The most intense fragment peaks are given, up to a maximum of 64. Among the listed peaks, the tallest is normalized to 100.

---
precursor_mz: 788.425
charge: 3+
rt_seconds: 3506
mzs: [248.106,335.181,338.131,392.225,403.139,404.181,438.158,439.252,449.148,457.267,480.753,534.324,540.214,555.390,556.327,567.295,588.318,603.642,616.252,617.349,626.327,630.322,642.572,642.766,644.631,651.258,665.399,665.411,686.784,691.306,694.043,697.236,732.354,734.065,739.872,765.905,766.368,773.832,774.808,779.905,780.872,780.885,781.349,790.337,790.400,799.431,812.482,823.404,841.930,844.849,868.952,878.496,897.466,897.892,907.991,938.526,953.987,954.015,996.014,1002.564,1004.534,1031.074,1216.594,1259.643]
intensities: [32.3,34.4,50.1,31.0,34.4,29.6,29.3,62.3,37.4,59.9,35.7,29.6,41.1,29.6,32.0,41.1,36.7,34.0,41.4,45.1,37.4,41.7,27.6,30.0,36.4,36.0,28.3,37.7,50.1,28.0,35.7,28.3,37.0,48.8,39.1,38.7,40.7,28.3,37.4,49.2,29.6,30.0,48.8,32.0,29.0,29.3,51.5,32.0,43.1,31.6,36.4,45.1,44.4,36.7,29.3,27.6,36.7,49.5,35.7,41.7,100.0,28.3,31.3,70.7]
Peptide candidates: not identified
Observed mass: 2362.253 Da

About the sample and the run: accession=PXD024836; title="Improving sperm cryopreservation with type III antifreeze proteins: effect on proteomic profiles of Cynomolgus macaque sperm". Recorded for this sample: organism: Macaca fascicularis; material: sperm. Cleavage enzyme: trypsin. The mass spectrometer used for acquisition was timsTOF Pro.